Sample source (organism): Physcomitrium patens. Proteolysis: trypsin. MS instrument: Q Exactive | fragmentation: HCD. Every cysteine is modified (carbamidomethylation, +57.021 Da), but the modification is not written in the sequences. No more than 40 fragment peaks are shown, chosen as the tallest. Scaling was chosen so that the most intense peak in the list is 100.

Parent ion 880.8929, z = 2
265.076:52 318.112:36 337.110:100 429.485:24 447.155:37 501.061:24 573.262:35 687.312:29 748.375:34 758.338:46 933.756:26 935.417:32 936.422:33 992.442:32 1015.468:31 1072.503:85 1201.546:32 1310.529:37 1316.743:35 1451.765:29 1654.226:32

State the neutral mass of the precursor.
Taking the proton mass 1.00728 off the m/z and then multiplying by 2 gives 1759.771 Da.

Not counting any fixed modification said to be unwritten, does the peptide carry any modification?
None.

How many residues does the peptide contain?
Residue count: 17.

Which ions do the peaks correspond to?
1072.503 [y11]; 758.338 [y7]; 447.155 [b4]; 318.112 [b3]; 573.262 [y5]; 1201.546 [y12]; 687.312 [y6]

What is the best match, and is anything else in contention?
DMAELEGGSIANPDEGR
Confidence: near certain